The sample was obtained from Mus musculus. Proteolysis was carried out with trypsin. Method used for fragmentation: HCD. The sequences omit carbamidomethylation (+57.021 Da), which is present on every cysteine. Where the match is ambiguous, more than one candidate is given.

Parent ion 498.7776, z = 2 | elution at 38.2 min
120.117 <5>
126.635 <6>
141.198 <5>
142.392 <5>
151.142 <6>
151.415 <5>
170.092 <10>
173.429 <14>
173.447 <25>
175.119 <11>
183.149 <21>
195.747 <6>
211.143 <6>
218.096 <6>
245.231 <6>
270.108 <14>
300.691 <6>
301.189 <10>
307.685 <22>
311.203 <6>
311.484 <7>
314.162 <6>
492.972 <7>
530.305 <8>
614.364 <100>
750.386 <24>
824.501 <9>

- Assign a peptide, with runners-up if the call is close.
  1. GDPLPVKDR: very high, 98%

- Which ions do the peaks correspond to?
  y5 at 614.364 | y5 2+ at 307.685 | int PL-CO at 183.149 | b3 at 270.108 | y1 at 175.119 | y7 at 824.501 | int PL at 211.143

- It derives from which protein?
  Ropporin-1-like protein (Ropn1l, Q9EQ00), residues 52 to 60.

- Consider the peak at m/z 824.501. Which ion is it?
  The peak at m/z 824.501 comes from y7, that is, the last 7 residues (PLPVKDR), charge 1+.

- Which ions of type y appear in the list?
  y1, y5 and y7.